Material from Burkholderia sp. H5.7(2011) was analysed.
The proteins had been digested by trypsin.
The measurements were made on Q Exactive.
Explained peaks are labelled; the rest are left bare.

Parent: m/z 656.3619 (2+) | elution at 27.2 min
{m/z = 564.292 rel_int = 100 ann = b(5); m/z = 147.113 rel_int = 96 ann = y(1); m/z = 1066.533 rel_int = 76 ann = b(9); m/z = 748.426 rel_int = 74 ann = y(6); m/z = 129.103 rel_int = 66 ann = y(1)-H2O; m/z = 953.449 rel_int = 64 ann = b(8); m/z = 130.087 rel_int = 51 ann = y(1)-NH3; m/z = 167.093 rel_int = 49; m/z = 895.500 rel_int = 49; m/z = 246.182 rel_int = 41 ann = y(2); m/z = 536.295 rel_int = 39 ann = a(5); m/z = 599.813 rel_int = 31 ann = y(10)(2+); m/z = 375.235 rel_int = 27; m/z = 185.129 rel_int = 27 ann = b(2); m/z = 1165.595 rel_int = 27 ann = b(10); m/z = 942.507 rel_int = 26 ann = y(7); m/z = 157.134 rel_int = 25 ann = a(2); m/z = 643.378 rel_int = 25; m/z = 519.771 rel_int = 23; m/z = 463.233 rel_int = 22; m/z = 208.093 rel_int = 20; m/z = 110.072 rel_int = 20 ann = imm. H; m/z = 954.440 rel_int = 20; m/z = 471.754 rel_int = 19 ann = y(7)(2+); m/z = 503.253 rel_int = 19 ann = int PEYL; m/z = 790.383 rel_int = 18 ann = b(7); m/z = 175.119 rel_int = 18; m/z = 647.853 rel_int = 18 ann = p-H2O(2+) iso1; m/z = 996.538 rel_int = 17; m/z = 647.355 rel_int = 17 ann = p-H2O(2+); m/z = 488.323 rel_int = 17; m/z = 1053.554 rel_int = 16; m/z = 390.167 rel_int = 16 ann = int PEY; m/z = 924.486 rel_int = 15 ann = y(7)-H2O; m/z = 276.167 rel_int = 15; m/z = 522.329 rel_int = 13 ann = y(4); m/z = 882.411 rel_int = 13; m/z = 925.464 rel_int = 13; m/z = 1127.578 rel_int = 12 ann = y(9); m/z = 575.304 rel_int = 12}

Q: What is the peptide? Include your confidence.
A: LAGQH[Carbamidomethyl]PEYLVK [probable]

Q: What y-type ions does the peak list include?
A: y1, y2, y4, y6, y7, y9 and y10.

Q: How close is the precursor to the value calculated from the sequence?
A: Computed m/z 656.3564, giving +8.4 ppm error.

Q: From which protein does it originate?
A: Cytochrome c family protein (DM43_6126, A0AA88Z6L9, Burkholderia cepacia), residues 63 to 73; number of other genes with the same peptide: 16.